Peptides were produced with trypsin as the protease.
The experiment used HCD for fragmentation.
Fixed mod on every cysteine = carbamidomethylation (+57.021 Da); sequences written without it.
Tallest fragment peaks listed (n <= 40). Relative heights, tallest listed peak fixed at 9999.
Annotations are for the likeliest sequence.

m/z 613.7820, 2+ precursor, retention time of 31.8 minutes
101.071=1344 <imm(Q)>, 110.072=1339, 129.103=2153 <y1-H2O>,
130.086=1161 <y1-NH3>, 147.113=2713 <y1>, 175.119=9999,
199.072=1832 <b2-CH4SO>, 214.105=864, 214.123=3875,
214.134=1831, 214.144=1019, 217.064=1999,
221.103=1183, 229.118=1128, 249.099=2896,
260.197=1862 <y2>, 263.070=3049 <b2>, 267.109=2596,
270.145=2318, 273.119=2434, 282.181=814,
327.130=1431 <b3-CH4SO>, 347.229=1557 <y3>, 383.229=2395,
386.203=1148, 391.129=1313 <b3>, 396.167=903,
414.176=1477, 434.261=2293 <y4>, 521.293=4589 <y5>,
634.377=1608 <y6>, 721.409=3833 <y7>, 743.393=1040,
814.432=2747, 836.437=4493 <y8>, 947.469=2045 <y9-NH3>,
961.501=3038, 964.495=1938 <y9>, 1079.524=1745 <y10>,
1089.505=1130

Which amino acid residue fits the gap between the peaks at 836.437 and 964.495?
That is a gap of 128.058, so it matches glutamine (Q) (residue mass 128.059).

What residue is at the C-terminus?
Lysine (K).

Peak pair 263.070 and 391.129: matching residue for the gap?
The step is 128.059; glutamine (Q) has residue mass 128.059 and matches it.

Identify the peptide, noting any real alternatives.
M[Oxidation]DQDSLSSSLK - 99%

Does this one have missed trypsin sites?
Missed sites: 0.